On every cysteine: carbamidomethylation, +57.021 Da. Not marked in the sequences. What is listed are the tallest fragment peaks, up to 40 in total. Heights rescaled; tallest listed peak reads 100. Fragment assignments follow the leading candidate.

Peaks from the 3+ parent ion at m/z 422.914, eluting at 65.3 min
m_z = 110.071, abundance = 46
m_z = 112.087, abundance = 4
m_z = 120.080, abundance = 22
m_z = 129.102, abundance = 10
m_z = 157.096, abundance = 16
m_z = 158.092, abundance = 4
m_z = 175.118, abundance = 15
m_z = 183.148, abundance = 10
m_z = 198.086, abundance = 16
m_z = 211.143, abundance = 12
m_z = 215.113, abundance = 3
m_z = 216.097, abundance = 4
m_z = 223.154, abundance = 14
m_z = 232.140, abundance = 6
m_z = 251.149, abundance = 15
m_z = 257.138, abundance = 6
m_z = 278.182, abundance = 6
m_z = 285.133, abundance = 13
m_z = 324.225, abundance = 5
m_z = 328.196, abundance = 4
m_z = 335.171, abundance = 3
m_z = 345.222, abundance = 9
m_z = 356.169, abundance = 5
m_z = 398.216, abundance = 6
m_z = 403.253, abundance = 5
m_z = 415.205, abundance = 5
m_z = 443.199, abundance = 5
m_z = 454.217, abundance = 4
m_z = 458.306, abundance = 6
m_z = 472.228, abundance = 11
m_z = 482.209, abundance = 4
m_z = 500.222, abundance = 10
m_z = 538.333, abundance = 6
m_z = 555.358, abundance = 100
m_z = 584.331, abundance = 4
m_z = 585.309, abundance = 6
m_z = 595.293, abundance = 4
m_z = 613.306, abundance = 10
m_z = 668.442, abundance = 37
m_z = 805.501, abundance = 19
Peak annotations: 175.118 y1; 232.140 y2; 345.222 y3; 458.306 y4; 555.358 y5; 278.182 y5++; 668.442 y6; 805.501 y7; 403.253 y7++; 584.331 y11++; 157.096 b2; 158.092 y1-NH3; 215.113 y2-NH3; 328.196 y3-NH3; 538.333 y5-NH3; 129.102 a2; 183.148 int(LP-CO); 198.086 int(GSA-H2O); 211.143 int(LP); 216.097 int(GSA); 223.154 int(HL-CO); 251.149 int(HL); 257.138 int(FH-CO); 285.133 int(FH); 324.225 int(LPL); 356.169 int(AFH); 398.216 int(FHL); 443.199 int(SAFH); 110.071 Imm-H; 112.087 Imm-R-NH3; 120.080 Imm-F
Peptide call: VGSAFHLPLLGR
Certainty: very high, 99%
Competing matches: none
Modified residues: none; Formula: C59H95N17O14; Calculated mass: 1265.7244 Da; Intensity explained: 88%; Observed mass: 1265.720 Da

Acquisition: The sample was prepared from Nitrospira moscoviensis. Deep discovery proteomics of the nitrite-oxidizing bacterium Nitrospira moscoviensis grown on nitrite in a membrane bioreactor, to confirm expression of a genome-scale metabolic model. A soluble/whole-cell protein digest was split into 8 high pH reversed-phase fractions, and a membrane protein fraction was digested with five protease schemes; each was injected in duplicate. Recorded for this sample: run type: fraction series; strain: M-1; genome: NZ_CP011801.1; material: cells; medium: NOB mineral salts medium with nitrite; setting: membrane bioreactor, steady state; extract: soluble protein fraction, high pH reversed-phase fractionated; fraction: high pH fraction 8. Protease for the digest: trypsin. Acquired on Q Exactive.